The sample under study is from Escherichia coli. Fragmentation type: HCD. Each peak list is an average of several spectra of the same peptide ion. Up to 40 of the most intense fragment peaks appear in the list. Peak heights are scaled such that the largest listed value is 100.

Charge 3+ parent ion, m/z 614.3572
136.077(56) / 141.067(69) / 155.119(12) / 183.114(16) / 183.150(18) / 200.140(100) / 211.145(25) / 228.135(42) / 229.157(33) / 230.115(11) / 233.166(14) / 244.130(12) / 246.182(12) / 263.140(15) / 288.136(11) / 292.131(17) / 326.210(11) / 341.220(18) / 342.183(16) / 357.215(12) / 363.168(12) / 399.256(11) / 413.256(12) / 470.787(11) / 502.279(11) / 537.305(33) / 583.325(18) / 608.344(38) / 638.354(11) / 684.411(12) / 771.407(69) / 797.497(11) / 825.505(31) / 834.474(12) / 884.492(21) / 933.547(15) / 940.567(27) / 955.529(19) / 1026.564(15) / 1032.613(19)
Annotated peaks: immonium Y 136.077, a2 200.140, b2 228.135, y2-NH3 229.157, y2 246.182, int YQ 292.131, b3 341.220, y3-NH3 357.215, int AYQ 363.168, int LTLA 399.256, y4 537.305, y5 608.344, b6-H2O 684.411, y6 771.407, b7-H2O 797.497, y7 884.492, y8 955.529, y9 1026.564
Putative peptide: NILFLTLAAIYAYQVK
How sure: near certain, 99%
Modifications: none
Calculated monoisotopic mass: 1840.0499 Da
Bonds covered: 9 of 15
Organism: Escherichia coli